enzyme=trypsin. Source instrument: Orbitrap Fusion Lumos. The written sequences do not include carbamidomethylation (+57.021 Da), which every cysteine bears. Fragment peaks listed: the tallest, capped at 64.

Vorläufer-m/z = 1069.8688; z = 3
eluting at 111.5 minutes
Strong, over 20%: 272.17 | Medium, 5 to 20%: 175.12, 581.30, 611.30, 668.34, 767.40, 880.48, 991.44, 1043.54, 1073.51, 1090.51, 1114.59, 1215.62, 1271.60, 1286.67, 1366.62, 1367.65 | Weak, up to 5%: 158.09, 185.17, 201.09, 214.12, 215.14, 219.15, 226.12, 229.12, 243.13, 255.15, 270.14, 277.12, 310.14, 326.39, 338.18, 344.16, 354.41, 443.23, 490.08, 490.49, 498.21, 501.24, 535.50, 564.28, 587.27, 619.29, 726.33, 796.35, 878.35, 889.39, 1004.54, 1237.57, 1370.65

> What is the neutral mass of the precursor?
3206.585 Da, obtained as 3 × (m/z − 1.00728).

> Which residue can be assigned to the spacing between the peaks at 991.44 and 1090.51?
Delta = 99.07; match: valine (V) (residue mass 99.07).

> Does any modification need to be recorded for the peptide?
Yes. The peptide carries the following: oxidation on M6.

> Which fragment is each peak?
| m/z | ion |
|---|---|
| 175.12 | y1 +R |
| 272.17 | y2 +P |
| 581.30 | y5 +PPD |
| 668.34 | y6 +S |
| 767.40 | y7 +V |
| 880.48 | y8 +I |
| 1043.54 | y9 +Y |
| 1114.59 | y10 +A |
| 1215.62 | y11 +T |
| 1286.67 | y12 +A |
| 587.27 | b5 |
| 878.35 | b8 +M[+15.9949]GS |
| 991.44 | b9 +I |
| 1090.51 | b10 +V |
| 1237.57 | b11 +F |
| 619.29 | b11(2+) |
| 1366.62 | b12 +E |
| 158.09 | y1-NH3 |
| 255.15 | y2-NH3 |
| 564.28 | y5-NH3 |
| 214.12 | internal NV |
| 215.14 | internal EI-CO |
| 243.13 | internal EI |
| 277.12 | internal FE |
| 310.14 | internal PPD |
| 344.16 | internal AGTN |

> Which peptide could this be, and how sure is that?
VKDEDM[+15.9949]GSIVFEIAGTNVATAYIVSPPDPR
Confidence in the match: high
Alternatives: none close

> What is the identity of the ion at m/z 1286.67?
Peak m/z 1286.67 -> y12: the last 12 residues (ATAYIVSPPDPR), charge 1+.

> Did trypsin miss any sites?
The number of missed sites is 1: after K2.